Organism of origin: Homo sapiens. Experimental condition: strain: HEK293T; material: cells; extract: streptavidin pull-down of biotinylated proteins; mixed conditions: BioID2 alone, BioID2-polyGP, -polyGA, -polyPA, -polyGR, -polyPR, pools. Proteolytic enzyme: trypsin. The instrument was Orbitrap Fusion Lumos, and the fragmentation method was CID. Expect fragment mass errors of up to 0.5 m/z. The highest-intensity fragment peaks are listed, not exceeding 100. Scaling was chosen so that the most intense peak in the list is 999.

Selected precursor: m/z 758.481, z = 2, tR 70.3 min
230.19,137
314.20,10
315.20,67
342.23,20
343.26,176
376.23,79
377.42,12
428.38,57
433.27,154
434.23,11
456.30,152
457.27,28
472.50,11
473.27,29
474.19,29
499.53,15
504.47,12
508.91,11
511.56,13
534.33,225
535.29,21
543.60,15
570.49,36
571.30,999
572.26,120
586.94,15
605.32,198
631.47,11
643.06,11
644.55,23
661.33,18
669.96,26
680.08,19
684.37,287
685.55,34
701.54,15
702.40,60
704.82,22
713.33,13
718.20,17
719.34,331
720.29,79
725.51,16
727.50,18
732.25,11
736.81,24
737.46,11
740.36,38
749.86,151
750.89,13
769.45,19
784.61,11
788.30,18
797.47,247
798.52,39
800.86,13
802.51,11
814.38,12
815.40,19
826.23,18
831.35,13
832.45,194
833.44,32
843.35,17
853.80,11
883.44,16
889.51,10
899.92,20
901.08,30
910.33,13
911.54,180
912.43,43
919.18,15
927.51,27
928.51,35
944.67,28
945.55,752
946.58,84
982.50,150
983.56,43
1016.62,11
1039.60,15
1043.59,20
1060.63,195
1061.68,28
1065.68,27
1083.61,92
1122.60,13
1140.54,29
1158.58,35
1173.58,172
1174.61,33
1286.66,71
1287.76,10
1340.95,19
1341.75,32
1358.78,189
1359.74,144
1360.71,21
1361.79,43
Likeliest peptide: [+229.1629]-LLDLLNATGK[+229.1629]
Match confidence: 0.99
Molecular formula: C63[13C]8H124N14[15N]2O19; Share of listed intensity explained: 77%; Bonds covered: 9 of 9; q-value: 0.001; Protein's organism: Homo sapiens; Termini: one end was not made by the enzyme
Explained peaks:
- b3, 571.30
- y7, 945.55
- y5, 719.34
- b4, 684.37
- b5, 797.47
- y3, 534.33
- y4, 605.32
- y8, 1060.63
- y6, 832.45
- b6, 911.54
- b1, 343.26
- y9, 1173.58
- y2, 433.27
- b2, 456.30
- b7, 982.50
- b3 13C, 572.26
- b8, 1083.61
- y7 13C, 946.58
- y5 13C, 720.29
- y1, 376.23
- a1, 315.20
- y5-NH3, 702.40
- a2, 428.38
- b6 13C, 912.43
- b7 13C, 983.56
- b5 13C, 798.52
- y7-NH3, 928.51
- b4 13C, 685.55
- y9 13C, 1174.61
- y6 13C, 833.44
- y7++, 473.27
- b9, 1140.54
- b2 13C, 457.27
- y8 13C, 1061.68
- b8-H2O, 1065.68
- y7-H2O, 927.51
- y3 13C, 535.29
- y8-NH3, 1043.59
- y1 13C, 377.42
- y2 13C, 434.23